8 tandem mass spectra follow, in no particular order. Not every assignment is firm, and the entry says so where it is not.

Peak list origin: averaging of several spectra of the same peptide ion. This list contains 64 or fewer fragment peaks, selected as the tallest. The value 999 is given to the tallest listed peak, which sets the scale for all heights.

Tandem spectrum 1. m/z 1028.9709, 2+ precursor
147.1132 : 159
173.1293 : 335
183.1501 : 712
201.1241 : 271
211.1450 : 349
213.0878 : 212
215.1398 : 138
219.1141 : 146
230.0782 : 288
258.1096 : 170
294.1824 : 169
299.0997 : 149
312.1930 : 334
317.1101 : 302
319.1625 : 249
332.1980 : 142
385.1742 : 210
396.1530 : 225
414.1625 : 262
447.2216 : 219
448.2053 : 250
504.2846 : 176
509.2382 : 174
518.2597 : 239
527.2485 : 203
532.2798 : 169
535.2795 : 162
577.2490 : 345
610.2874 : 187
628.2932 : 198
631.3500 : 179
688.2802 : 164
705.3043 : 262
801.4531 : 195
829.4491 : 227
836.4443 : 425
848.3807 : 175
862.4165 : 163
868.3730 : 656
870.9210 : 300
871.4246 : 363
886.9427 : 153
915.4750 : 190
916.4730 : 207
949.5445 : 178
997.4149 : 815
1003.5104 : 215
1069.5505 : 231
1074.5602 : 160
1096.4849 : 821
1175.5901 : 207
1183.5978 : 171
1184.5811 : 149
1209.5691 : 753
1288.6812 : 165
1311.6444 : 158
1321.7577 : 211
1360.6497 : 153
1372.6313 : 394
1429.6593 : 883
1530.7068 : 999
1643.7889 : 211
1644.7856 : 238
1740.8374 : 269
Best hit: DGGSPITGYLVEYQEEGDK (secure)
Labelled peaks:
* 147.1132 = y1
* 183.1501 = internal-PI-CO
* 211.1450 = internal-PI
* 215.1398 = internal-IT
* 230.0782 = b3
* 258.1096 = internal-QE
* 294.1824 = internal-PIT-H2O
* 299.0997 = b4-H2O
* 312.1930 = internal-PIT
* 317.1101 = b4
* 319.1625 = y3
* 396.1530 = b5-H2O
* 414.1625 = b5
* 448.2053 = y4
* 509.2382 = b6-H2O
* 527.2485 = b6
* 532.2798 = internal-PITGY
* 577.2490 = y5
* 610.2874 = b7-H2O
* 628.2932 = b7
* 688.2802 = y6-NH3
* 705.3043 = y6
* 848.3807 = b9
* 862.4165 = y15-NH3++
* 868.3730 = y7
* 870.9210 = y15++
* 871.4246 = y15++ M+1
* 997.4149 = y8
* 1096.4849 = y9
* 1209.5691 = y10
* 1372.6313 = y11
* 1429.6593 = y12
* 1530.7068 = y13
* 1643.7889 = y14
* 1644.7856 = y14 M+1
* 1740.8374 = y15

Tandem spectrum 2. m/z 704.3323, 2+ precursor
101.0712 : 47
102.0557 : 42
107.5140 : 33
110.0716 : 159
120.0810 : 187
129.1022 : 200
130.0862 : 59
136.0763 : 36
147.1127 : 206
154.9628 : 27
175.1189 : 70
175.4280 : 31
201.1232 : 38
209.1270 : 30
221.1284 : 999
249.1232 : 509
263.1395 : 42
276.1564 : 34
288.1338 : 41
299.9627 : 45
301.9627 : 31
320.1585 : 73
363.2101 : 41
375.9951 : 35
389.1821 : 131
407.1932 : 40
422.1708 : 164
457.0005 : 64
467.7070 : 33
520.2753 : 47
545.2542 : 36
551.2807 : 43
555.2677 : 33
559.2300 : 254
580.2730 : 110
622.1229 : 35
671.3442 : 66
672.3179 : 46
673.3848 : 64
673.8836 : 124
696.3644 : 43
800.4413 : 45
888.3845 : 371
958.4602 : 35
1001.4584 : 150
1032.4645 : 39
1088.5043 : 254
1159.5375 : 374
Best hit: TFASLSELHC[Carbamidomethyl]DK (secure)
Labelled peaks:
* 102.0557 = immonium E
* 110.0716 = immonium H
* 120.0810 = immonium F
* 129.1022 = y1-H2O
* 130.0862 = y1-NH3
* 147.1127 = y1
* 201.1232 = internal-SL
* 221.1284 = a2
* 249.1232 = b2
* 320.1585 = b3
* 389.1821 = b4-H2O
* 407.1932 = b4
* 422.1708 = y3
* 520.2753 = b5
* 559.2300 = y4
* 580.2730 = y10++
* 672.3179 = y5
* 888.3845 = y7
* 1088.5043 = y9
* 1159.5375 = y10

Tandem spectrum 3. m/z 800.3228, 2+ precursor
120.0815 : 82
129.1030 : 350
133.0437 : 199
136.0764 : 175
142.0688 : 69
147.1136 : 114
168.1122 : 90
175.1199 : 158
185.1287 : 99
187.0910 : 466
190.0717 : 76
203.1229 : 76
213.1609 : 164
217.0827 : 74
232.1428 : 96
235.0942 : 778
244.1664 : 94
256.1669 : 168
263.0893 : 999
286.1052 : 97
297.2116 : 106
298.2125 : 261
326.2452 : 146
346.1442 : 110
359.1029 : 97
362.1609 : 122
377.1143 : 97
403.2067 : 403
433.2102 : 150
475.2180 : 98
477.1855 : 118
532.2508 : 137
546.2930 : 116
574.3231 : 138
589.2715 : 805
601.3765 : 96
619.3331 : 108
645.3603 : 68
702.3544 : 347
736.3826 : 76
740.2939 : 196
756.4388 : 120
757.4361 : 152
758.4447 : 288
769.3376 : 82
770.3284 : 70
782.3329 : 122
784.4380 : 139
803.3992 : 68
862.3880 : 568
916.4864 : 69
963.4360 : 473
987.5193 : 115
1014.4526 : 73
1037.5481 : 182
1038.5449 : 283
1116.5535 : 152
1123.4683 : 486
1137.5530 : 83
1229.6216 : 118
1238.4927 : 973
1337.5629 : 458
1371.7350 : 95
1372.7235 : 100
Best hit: MMVDC[Carbamidomethyl]TC[Carbamidomethyl]LGEGNGR (secure)
Labelled peaks:
* 133.0437 = immonium C(cam)
* 175.1199 = y1
* 232.1428 = y2
* 235.0942 = a2
* 263.0893 = b2
* 346.1442 = internal-MVD
* 359.1029 = internal-DC[Carbamidomethyl]T-H2O
* 362.1609 = b3
* 377.1143 = internal-DC[Carbamidomethyl]T
* 403.2067 = y4
* 477.1855 = b4
* 532.2508 = y5
* 589.2715 = y6
* 702.3544 = y7
* 862.3880 = y8
* 963.4360 = y9
* 1123.4683 = y10
* 1238.4927 = y11
* 1337.5629 = y12

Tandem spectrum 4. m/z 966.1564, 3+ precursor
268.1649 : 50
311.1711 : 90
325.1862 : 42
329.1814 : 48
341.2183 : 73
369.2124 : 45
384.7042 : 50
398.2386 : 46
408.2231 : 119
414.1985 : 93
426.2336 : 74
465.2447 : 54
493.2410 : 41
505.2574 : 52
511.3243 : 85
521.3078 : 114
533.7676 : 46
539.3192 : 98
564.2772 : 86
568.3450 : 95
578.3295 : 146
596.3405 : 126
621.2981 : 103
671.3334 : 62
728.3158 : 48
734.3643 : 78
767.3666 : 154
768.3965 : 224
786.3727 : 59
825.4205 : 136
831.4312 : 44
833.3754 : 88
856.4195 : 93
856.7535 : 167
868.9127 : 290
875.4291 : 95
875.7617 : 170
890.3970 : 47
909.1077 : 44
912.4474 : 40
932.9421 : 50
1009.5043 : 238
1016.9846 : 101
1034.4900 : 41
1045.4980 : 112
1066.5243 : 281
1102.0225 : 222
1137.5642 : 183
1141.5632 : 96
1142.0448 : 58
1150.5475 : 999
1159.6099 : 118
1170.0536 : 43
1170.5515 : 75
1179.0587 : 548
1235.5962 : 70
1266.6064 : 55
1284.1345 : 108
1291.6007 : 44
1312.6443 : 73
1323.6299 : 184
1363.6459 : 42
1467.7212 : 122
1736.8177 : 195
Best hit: GLTGPIGPPGPAGANGEKGEVGPPGPSGSTGAR (uncertain)
Labelled peaks:
* 268.1649 = internal-GPI
* 311.1711 = b4-H2O
* 325.1862 = internal-GPIG
* 329.1814 = b4
* 369.2124 = internal-LTGP
* 398.2386 = a5
* 408.2231 = b5-H2O
* 426.2336 = b5
* 493.2410 = internal-PPGPSG
* 511.3243 = a6
* 521.3078 = b6-H2O
* 539.3192 = b6
* 568.3450 = a7
* 578.3295 = b7-H2O
* 596.3405 = b7
* 868.9127 = y19-NH3++
* 875.7617 = y30+++
* 932.9421 = y21-NH3++
* 1016.9846 = y23-NH3++
* 1142.0448 = y26-H2O++
* 1736.8177 = y19-NH3

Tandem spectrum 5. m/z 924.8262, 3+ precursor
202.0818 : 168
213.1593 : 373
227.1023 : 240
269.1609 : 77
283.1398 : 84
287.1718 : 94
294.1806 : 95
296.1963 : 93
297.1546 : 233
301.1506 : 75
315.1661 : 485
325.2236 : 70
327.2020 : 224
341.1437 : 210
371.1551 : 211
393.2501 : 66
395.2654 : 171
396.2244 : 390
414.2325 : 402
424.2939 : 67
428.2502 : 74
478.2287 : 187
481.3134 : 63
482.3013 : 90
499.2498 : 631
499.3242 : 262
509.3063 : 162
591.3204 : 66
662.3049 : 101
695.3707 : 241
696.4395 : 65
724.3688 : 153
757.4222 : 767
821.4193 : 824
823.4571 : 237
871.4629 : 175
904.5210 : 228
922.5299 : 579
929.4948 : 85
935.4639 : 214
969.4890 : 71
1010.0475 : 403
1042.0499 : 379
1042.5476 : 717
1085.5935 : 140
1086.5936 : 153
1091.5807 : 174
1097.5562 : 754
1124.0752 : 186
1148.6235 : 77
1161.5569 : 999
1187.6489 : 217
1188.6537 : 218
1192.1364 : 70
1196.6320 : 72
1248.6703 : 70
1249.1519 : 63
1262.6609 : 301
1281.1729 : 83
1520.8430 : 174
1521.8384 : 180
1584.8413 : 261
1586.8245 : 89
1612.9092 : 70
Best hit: LVNSLYPEGSKPVKVPENPPSM[Oxidation]VFK (probable)
Labelled peaks:
* 213.1593 = b2
* 283.1398 = internal-VNS-H2O
* 294.1806 = y2
* 297.1546 = internal-NSL-H2O
* 301.1506 = internal-VNS
* 315.1661 = internal-NSL
* 325.2236 = internal-KPV
* 327.2020 = b3
* 341.1437 = internal-PEN
* 371.1551 = internal-PEGS
* 393.2501 = y3
* 396.2244 = b4-H2O
* 414.2325 = b4
* 424.2939 = internal-PVKV
* 478.2287 = internal-NSLY
* 499.2498 = internal-PEGSK
* 509.3063 = b5-H2O
* 724.3688 = y6
* 757.4222 = y7-CH4SO
* 821.4193 = y7
* 871.4629 = y8-CH4SO
* 935.4639 = y8
* 1010.0475 = y19-CH4SO++
* 1042.0499 = y19++
* 1042.5476 = y19++ M+1
* 1097.5562 = y10-CH4SO
* 1161.5569 = y10
* 1196.6320 = y11-CH4SO
* 1520.8430 = y14-CH4SO
* 1521.8384 = y14-CH4SO M+1
* 1584.8413 = y14

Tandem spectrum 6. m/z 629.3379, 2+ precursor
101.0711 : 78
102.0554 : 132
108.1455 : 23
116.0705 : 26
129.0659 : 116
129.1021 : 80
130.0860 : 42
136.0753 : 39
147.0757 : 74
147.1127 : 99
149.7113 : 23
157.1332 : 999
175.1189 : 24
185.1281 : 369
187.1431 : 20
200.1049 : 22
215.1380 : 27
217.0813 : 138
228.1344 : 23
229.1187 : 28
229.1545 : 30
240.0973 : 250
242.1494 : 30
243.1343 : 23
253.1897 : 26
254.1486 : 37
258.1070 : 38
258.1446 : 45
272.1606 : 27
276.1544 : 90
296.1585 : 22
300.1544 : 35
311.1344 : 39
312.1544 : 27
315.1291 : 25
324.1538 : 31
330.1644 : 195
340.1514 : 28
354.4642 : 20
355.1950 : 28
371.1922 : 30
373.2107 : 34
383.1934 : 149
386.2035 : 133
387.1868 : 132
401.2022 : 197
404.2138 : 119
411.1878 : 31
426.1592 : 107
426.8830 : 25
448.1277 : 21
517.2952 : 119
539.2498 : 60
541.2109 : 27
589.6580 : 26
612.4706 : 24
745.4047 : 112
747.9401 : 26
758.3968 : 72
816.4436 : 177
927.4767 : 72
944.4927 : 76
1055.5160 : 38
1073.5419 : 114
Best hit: AIEQADLLQEK (secure)
Labelled peaks:
* 101.0711 = immonium Q
* 102.0554 = immonium E
* 129.1021 = y1-H2O
* 130.0860 = y1-NH3
* 147.1127 = y1
* 157.1332 = a2
* 185.1281 = b2
* 200.1049 = internal-QA
* 215.1380 = internal-IE-CO
* 229.1187 = internal-DL
* 240.0973 = internal-EQ-H2O
* 242.1494 = internal-LQ
* 243.1343 = internal-IE
* 258.1070 = internal-EQ
* 258.1446 = y2-H2O
* 276.1544 = y2
* 296.1585 = b3-H2O
* 300.1544 = internal-ADL
* 315.1291 = internal-QAD
* 371.1922 = internal-IEQ
* 373.2107 = y6++
* 386.2035 = y3-H2O
* 387.1868 = y3-NH3
* 404.2138 = y3
* 517.2952 = y4
* 745.4047 = y6
* 816.4436 = y7
* 927.4767 = y8-NH3
* 944.4927 = y8
* 1073.5419 = y9

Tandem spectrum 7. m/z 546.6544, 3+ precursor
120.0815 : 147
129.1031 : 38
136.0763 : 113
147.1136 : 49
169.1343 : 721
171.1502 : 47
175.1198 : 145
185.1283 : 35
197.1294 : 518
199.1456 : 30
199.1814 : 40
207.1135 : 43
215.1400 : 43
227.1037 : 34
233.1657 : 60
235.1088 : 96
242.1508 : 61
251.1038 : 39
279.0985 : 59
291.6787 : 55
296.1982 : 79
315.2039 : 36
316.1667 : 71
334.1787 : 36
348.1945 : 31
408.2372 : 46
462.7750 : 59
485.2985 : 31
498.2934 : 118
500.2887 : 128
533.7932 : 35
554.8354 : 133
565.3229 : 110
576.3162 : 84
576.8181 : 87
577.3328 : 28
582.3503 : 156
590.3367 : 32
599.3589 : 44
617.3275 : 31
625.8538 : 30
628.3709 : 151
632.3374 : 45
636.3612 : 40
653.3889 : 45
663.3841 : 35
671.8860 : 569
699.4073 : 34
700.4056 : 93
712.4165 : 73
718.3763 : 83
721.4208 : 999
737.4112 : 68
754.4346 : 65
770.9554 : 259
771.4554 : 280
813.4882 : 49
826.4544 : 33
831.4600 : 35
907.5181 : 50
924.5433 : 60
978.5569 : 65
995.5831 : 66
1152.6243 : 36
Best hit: PVVSFIAGITAPPGRR (secure)
Labelled peaks:
* 120.0815 = immonium F
* 169.1343 = a2
* 171.1502 = internal-VV-CO
* 175.1198 = y1
* 185.1283 = internal-IA
* 197.1294 = b2
* 199.1456 = internal-VV
* 207.1135 = internal-SF-CO
* 215.1400 = internal-IT
* 235.1088 = internal-SF
* 242.1508 = internal-IAG
* 291.6787 = y5++
* 296.1982 = b3
* 316.1667 = internal-VSF-H2O
* 334.1787 = internal-VSF
* 348.1945 = internal-SFI
* 408.2372 = internal-PPGR
* 462.7750 = y9++
* 485.2985 = y4
* 498.2934 = y10++
* 554.8354 = y11++
* 565.3229 = y5-NH3
* 582.3503 = y5
* 628.3709 = y12++
* 636.3612 = y6-NH3
* 653.3889 = y6
* 671.8860 = y13++
* 712.4165 = y14-H2O++
* 721.4208 = y14++
* 737.4112 = y7-NH3
* 754.4346 = y7
* 770.9554 = y15++
* 771.4554 = y15++ M+1
* 907.5181 = y9-NH3
* 924.5433 = y9
* 978.5569 = y10-NH3
* 995.5831 = y10

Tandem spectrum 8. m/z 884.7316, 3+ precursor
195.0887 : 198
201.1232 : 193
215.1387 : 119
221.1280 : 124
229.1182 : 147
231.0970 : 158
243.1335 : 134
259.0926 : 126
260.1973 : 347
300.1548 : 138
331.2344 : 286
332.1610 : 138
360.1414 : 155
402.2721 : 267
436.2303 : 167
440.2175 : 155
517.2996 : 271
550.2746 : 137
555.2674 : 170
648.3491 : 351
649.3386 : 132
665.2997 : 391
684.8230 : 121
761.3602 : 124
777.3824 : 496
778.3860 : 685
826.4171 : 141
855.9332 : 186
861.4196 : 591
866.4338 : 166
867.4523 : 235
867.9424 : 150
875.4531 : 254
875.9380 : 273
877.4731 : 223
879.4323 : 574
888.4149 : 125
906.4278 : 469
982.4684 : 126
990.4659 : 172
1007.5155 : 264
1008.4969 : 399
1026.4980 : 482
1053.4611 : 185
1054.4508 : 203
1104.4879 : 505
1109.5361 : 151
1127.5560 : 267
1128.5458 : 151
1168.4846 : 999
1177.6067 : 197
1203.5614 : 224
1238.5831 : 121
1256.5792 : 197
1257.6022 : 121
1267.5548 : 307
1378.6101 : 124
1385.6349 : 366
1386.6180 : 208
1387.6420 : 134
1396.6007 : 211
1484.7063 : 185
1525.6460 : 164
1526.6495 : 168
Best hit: GHGALNDLTFTEEVDM[Oxidation]EEMDAALK (secure)
Labelled peaks:
* 195.0887 = b2
* 201.1232 = internal-DL-CO
* 215.1387 = internal-LT
* 229.1182 = internal-DL
* 231.0970 = internal-TE
* 259.0926 = internal-EE
* 260.1973 = y2
* 331.2344 = y3
* 360.1414 = internal-TEE
* 402.2721 = y4
* 436.2303 = b5
* 440.2175 = b9++
* 517.2996 = y5
* 550.2746 = b6
* 555.2674 = b11-H2O++
* 665.2997 = b7
* 761.3602 = b8-NH3
* 777.3824 = y7
* 778.3860 = b8
* 861.4196 = b9-H2O
* 879.4323 = b9
* 888.4149 = y8-H2O
* 906.4278 = y8
* 1008.4969 = b10-H2O
* 1026.4980 = b10
* 1053.4611 = y9
* 1054.4508 = y9 M+1
* 1104.4879 = y10-CH4SO
* 1109.5361 = b11-H2O
* 1127.5560 = b11
* 1128.5458 = b11 M+1
* 1168.4846 = y10
* 1203.5614 = y11-CH4SO
* 1238.5831 = b12-H2O
* 1267.5548 = y11
* 1385.6349 = b13
* 1386.6180 = b13 M+1
* 1387.6420 = b13 M+2
* 1396.6007 = y12
* 1484.7063 = b14
* 1525.6460 = y13
* 1526.6495 = y13 M+1

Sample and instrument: The analysed material came from Mus musculus. Precursors were fragmented using HCD.